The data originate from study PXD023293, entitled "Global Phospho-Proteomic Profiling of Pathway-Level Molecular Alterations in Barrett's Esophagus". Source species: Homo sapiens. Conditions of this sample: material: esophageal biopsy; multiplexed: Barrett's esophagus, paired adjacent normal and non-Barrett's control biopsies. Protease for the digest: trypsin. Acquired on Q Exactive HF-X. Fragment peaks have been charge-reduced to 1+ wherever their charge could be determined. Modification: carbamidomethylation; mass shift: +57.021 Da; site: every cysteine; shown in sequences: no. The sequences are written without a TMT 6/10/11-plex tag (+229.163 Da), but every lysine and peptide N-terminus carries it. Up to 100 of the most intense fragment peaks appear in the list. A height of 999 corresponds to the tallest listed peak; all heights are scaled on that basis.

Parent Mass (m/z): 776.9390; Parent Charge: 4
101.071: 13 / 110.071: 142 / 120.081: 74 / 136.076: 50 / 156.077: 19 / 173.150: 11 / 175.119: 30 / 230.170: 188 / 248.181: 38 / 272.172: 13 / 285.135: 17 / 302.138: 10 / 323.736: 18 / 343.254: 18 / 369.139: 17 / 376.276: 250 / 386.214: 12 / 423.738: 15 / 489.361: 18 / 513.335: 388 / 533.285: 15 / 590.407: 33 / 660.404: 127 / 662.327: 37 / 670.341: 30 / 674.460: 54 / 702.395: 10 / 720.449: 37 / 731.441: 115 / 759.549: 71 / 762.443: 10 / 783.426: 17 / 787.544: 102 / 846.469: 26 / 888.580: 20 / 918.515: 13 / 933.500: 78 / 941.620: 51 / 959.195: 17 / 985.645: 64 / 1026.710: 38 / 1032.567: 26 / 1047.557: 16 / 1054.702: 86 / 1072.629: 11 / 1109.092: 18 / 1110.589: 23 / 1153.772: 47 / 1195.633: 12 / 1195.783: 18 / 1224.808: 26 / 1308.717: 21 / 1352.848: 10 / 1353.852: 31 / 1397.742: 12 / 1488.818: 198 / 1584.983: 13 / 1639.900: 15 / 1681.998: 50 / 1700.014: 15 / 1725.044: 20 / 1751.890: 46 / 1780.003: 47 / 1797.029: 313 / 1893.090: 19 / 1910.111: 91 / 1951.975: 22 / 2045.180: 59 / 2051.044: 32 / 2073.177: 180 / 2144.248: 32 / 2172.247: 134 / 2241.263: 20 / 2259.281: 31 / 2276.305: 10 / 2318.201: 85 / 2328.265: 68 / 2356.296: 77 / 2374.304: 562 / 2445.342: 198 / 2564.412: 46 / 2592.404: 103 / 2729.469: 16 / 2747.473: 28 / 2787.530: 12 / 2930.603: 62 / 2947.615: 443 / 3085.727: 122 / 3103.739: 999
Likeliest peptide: SKLPGIVAEGRDDLYVSDAFHK
Probability correct: 0.99
Lower-ranked matches: n/a
Modified residues: only the fixed ones
Chemical formula: C132[13C]12H229N32[15N]3O40
Share of listed intensity explained: 61%
Cleavages seen: 17 of 21
Species: Homo sapiens
Precursor neutral mass: 3103.727 Da
Fragment annotation: b18 = 2374.304, y2 = 513.335, b13 = 1797.029, y1 = 376.276, b19 = 2445.342, whole tag = 230.170, b15 = 2073.177, immonium H = 110.071, b16 = 2172.247, y3 = 660.404, y4 = 731.441, b20 = 2592.404, b3 = 787.544, b14 = 1910.111, b6 = 1054.702, y19 = 2318.201, y6 = 933.500, b18-H2O = 2356.296, immonium F = 120.081, a3 = 759.549, a15 = 2045.180, b2 = 674.460, b5 = 941.620, b12 = 1681.998, immonium Y = 136.076, b13-NH3 = 1780.003, b7 = 1153.772, y13 = 1751.890, a20 = 2564.412, a6 = 1026.710, a16 = 2144.248, y16 = 2051.044, b9 = 1353.852, b17 = 2259.281, b8 = 1224.808, y7 = 1032.567, y5 = 846.469, y15 = 1951.975, y9 = 1308.717, b17-H2O = 2241.263, b14-NH3 = 1893.090, int(FH) = 285.135, b21 = 2729.469, y5^2 = 423.738, y8 = 1195.633